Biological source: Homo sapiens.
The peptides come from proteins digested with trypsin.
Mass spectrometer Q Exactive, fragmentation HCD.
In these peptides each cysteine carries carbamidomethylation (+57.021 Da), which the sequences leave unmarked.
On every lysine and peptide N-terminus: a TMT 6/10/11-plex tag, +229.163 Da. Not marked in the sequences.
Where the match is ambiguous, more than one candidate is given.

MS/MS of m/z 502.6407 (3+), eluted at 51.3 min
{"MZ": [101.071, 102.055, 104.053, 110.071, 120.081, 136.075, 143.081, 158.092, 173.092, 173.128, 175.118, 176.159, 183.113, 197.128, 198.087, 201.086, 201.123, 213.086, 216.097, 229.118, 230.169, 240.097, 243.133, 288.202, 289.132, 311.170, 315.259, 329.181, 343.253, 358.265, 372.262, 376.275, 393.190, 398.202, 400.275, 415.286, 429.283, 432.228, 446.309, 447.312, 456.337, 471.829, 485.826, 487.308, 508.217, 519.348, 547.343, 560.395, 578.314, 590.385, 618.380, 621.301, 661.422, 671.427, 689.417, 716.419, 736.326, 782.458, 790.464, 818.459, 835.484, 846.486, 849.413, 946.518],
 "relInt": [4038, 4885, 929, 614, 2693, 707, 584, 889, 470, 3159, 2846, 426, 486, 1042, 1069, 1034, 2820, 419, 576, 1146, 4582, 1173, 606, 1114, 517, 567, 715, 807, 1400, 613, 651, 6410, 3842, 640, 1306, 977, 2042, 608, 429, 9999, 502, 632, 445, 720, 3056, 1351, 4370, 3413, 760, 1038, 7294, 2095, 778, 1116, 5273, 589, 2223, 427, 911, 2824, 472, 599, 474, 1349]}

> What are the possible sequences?
IGFAAEQLAK (0.99)

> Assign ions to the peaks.
* 376.275 = y1
* 447.312 = y2
* 560.395 = y3
* 343.253 = b1
* 400.275 = b2
* 547.343 = b3
* 618.380 = b4
* 689.417 = b5
* 818.459 = b6
* 946.518 = b7
* 358.265 = y1-H2O
* 671.427 = y4-NH3
* 315.259 = a1
* 519.348 = a3
* 590.385 = a4
* 661.422 = a5
* 790.464 = a6
* 143.081 = int AA
* 173.092 = int AE-CO
* 201.086 = int AE
* 101.071 = imm(Q)
* 102.055 = imm(E)
* 120.081 = imm(F)
* 230.169 = whole tag